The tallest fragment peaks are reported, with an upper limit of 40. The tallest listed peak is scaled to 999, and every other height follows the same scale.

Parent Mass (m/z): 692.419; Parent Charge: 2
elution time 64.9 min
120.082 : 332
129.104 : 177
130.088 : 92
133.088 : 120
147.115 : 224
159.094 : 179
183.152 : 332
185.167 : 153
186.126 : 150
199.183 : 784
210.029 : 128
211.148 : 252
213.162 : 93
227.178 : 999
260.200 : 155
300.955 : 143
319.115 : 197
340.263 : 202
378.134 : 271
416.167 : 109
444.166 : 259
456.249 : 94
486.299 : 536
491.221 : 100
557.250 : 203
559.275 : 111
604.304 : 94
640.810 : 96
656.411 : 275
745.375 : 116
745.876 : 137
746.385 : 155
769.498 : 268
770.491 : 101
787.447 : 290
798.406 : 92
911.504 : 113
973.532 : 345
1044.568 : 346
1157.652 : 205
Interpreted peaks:
m/z 147.12: y1
m/z 260.20: y2
m/z 486.30: y4
m/z 656.41: y6
m/z 787.45: y7
m/z 973.53: y8
m/z 1044.57: y9
m/z 1157.65: y10
m/z 227.18: b2
m/z 340.26: b3
m/z 129.10: y1-H2O
m/z 130.09: y1-NH3
m/z 199.18: a2
m/z 183.15: int. LP-CO
m/z 211.15: int. LP
m/z 159.09: imm W
Sequence: ILIAWMGLPEIK (99%)
Chemical formula: C67H110N14O15S | Cleavages seen: 8 of 11 | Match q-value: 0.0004 | Protein match: Sucrose-6-phosphate hydrolase (RAK27_02520, A0AAW9JPM2) | Protein positions: 299-310 | Protein's organism: Carnobacterium maltaromaticum | Order taken from the database: G7-L8, P9-E10

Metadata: The sample: material: bacterial cells; medium: meat simulation medium; time: exponential growth phase. Peptides were generated by digestion with trypsin. The instrument in this experiment was Q Exactive HF-X; ions were fragmented by HCD.